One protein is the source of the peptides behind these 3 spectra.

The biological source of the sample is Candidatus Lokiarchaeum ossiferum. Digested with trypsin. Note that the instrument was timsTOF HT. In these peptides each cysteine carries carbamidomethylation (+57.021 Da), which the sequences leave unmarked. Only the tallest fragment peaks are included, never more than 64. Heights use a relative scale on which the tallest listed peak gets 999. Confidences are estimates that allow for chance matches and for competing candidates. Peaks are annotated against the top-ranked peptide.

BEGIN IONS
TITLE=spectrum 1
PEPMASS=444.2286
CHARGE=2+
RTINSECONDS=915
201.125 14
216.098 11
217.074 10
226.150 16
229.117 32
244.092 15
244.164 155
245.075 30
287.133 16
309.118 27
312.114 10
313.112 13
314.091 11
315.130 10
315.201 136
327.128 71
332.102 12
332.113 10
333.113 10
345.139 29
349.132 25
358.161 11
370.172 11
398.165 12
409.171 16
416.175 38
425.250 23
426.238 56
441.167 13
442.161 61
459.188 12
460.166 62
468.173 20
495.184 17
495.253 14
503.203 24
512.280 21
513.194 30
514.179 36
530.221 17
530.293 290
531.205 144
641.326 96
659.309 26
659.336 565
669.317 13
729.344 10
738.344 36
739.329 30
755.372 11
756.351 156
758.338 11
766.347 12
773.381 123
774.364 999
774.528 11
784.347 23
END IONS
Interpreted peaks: 774.364 [y7]; 659.336 [y6]; 530.293 [y5]; 756.351 [y7-H2O]; 244.164 [y2]; 315.201 [y3]; 641.326 [y6-H2O]; 327.128 [ESQ-H2O internal]; 460.166 [N(deam)ESQ internal]; 426.238 [y4-NH3]; 416.175 [ESQA internal]; 229.117 [b2]; 245.075 [N(deam)E internal]; 345.139 [ESQ internal]; 425.250 [y4-H2O]; 512.280 [y5-H2O]; 287.133 [SQA internal]; 201.125 [a2]; 216.098 [SQ internal]; 358.161 [b3]
Candidates, best first:
* LN(deam)ESQAPK [0.95]

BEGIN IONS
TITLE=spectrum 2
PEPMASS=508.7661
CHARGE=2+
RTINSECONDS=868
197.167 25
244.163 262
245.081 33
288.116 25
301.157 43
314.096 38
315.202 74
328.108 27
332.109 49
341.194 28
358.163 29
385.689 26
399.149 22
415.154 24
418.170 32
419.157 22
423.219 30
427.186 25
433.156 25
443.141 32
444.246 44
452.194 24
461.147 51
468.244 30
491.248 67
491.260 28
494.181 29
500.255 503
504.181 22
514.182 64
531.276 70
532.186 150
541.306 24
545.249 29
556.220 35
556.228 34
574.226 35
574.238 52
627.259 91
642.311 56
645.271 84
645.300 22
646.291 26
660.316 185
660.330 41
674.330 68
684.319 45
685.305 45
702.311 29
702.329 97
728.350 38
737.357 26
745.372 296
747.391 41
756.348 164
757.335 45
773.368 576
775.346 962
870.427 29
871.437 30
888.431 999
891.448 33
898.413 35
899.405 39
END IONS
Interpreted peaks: 888.431 [y8]; 775.346 [y7]; 773.368 [b7]; 500.255 [precursor-NH3^2]; 745.372 [a7]; 244.163 [y2]; 660.316 [y6]; 756.348 [b7-NH3]; 702.329 [b6]; 315.202 [y3]; 531.276 [y5]; 674.330 [a6]; 642.311 [y6-H2O]; 461.147 [N(deam)ESQ(deam) internal]; 332.109 [N(deam)ES internal]; 685.305 [b6-NH3]; 757.335 [y7-H2O]; 684.319 [b6-H2O]; 444.246 [y4]; 314.096 [N(deam)ES-H2O internal]; 468.244 [b4-H2O]; 871.437 [b8 isotope]; 358.163 [LN(deam)E internal]; 870.427 [b8]
Candidates, best first:
* KLN(deam)ESQ(deam)APK [0.99]

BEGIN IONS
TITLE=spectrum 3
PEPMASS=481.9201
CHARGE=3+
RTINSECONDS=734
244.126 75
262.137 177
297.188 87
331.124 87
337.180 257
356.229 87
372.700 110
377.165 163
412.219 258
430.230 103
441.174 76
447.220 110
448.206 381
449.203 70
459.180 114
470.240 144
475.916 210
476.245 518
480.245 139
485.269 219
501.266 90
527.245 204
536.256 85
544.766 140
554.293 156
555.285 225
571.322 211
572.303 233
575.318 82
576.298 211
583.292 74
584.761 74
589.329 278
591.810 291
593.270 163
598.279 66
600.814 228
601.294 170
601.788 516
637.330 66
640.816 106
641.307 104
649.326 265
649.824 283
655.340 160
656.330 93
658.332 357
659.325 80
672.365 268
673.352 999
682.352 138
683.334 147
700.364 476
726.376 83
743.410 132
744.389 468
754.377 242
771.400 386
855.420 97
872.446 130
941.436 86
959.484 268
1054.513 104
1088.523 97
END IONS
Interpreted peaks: 673.352 [y6]; 476.245 [precursor-NH3^3]; 601.788 [y11^2]; 700.364 [b6]; 744.389 [y7]; 771.400 [b7]; 448.206 [y4]; 658.332 [y12^2]; 591.810 [b11^2]; 649.824 [y12-NH3^2]; 672.365 [a6]; 959.484 [y9]; 649.326 [b12^2]; 412.219 [PKAD internal]; 337.180 [y6^2]; 754.377 [b7-NH3]; 572.303 [b5]; 555.285 [b5-NH3]; 485.269 [b4]; 576.298 [y5]; 475.916 [precursor-H2O^3]; 527.245 [PKADN(deam) internal]; 262.137 [y2]; 593.270 [y11-NH3^2]; 377.165 [y3]; 655.340 [y6-H2O]; 554.293 [b5-H2O]; 683.334 [b6-NH3]; 544.766 [y10^2]; 480.245 [y9^2]; 682.352 [b6-H2O]; 743.410 [a7]; 872.446 [y8]; 372.700 [y7^2]; 640.816 [b12-NH3^2]; 1088.523 [y10]; 855.420 [y8-NH3]; 656.330 [y6-NH3]; 356.229 [b3]; 331.124 [NES internal]; 536.256 [y10-NH3^2]; 726.376 [y7-H2O]; 583.292 [b11-NH3^2]
Candidates, best first:
* KLNESQAPKADN(deam)K [0.99]

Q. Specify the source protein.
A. Immunoglobulin G-binding protein A (spa, P38507, Staphylococcus aureus).

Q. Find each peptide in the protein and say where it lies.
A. KLNESQAPK (145-153), LNESQAPK (146-153), KLNESQAPKADNK (203-215).

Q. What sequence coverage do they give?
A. Sequence coverage: 22/508 residues, 4%.